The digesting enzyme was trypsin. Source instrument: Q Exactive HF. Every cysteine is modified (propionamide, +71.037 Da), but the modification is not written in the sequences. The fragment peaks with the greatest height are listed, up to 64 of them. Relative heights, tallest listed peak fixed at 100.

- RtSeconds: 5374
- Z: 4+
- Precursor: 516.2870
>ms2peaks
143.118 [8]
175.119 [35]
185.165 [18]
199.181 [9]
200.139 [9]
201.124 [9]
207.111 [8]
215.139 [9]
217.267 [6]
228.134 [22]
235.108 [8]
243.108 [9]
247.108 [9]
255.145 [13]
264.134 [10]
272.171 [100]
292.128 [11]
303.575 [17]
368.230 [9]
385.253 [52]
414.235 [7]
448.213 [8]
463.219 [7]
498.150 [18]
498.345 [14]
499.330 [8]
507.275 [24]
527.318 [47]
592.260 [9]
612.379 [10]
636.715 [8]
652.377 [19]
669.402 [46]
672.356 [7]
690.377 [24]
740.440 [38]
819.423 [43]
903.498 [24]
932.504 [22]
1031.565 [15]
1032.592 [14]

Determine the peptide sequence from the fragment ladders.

A neutral mass of 2061.119 Da follows from the precursor at m/z 516.2870 with charge 4+.

y ions read from the C-terminal end; the starting point is water plus a proton (19.018):
y1 175.119: +156.101 = R
y2 272.171: +97.052 = P
y3 385.253: +113.082 = L/I
y4 498.345: +113.092 = L/I
y5 612.379: +114.034 = N
y6 669.402: +57.023 = G
y7 740.440: +71.038 = A
y8 903.498: +163.058 = Y
From the last y ion up to MH+: 1158.63 = an unread stretch

Beginning at a proton (1.007), read the b ions from the N-terminus:
b(n) 414.235: +413.228 = an unread stretch
b(n) 527.318: +113.083 = L/I
b(n) 690.377: +163.059 = Y
b(n) 819.423: +129.046 = E
b(n) 932.504: +113.081 = L/I
b(n) 1031.565: +99.061 = V

The complement of y 903.498 lies 128.07 from b 1031.565: Q

So far the sequence reads (413.228 Da)LYELVQYAGNLLPR, with masses in place of the unread parts. Mass does not tell L from I, so L stands for either.

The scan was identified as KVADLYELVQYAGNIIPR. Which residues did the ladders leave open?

KVAD accounts for the 413.228 gap (calc. 413.227).
The whole peptide comes to 2061.126 Da, against 2061.119 measured.

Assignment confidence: 99%
Peak labels: 175.119 [y1+] | 200.139 [internal VQ-CO] | 207.111 [internal YA-CO] | 228.134 [internal VQ] | 235.108 [internal YA] | 243.108 [internal AGN] | 255.145 [y2-NH3+] | 264.134 [internal QY-CO] | 272.171 [y2+] | 292.128 [internal QY] | 368.230 [y3-NH3+] | 385.253 [y3+] | 414.235 [b4+] | 463.219 [internal ADLY] | 498.345 [y4+] | 527.318 [b5+] | 612.379 [y5+] | 652.377 [y6-NH3+] | 669.402 [y6+] | 690.377 [b6+] | 740.440 [y7+] | 819.423 [b7+] | 903.498 [y8+] | 932.504 [b8+] | 1031.565 [b9+]